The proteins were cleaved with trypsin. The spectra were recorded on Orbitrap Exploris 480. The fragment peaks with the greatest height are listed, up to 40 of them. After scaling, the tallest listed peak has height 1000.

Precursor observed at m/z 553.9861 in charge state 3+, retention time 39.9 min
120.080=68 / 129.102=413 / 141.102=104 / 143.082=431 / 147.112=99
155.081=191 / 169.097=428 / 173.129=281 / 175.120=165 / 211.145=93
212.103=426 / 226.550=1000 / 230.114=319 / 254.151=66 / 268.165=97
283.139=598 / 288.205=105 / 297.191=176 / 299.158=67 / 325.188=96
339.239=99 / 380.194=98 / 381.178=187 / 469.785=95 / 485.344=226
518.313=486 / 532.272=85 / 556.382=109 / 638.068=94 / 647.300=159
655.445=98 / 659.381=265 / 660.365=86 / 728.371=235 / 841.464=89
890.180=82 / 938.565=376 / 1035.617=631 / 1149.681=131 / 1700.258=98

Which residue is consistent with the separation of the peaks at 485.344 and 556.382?
The two peaks differ by 71.038; this matches alanine (A), residue mass 71.037.

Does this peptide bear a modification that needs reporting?
No.

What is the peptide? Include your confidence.
#1 AASLPANPPADVAPLKK (confidence 99%)

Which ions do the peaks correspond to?
147.11 (y1), 485.34 (y4), 556.38 (y5), 655.45 (y6), 938.57 (y9), 469.79 (y9^2), 1035.62 (y10), 518.31 (y10^2), 659.38 (y13^2), 143.08 (b2), 230.11 (b3), 129.10 (y1-H2O), 212.10 (b3-H2O), 325.19 (b4-H2O), 141.10 (int. PA-CO), 169.10 (int. PA), 211.15 (int. LP), 268.17 (int. VAP), 283.14 (int. PAN), 339.24 (int. PLK), 380.19 (int. PANP), 381.18 (int. PPAD)